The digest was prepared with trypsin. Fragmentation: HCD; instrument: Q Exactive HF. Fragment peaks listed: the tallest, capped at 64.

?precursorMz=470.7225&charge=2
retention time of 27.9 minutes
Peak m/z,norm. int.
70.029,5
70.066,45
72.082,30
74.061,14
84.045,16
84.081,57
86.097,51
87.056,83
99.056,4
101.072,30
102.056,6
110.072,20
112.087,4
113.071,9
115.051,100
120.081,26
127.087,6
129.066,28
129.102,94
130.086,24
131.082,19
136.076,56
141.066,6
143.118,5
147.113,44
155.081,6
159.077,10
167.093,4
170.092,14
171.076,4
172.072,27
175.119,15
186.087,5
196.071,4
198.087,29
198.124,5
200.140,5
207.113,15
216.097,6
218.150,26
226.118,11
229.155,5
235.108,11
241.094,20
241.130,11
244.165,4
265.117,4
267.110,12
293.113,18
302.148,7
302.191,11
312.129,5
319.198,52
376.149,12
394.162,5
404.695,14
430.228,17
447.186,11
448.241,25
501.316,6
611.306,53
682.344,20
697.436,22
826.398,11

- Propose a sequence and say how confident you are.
  (carb)-AGSAYETAK [90%]

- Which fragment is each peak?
  147.113	y1
218.150	y2
319.198	y3
448.241	y4
611.306	y5
682.344	y6
826.398	y8
115.051	b1
172.072	b2
129.102	y1-H2O
130.086	y1-NH3
200.140	y2-H2O
430.228	y4-H2O
404.695	y8-H2O 2+
241.094	b3-H2O
312.129	b4-H2O
87.056	a1
131.082	internal-SA-CO
141.066	internal-SA-H2O
159.077	internal-SA
198.087	internal-GSA-H2O
207.113	internal-AY-CO
216.097	internal-GSA
235.108	internal-AY
265.117	internal-YE-CO
293.113	internal-YE
376.149	internal-YET-H2O
394.162	internal-YET
74.061	Imm-T
84.045	Imm-E-H2O
84.081	Imm-K-NH3
102.056	Imm-E
136.076	Imm-Y

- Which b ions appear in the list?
  b1 and b2.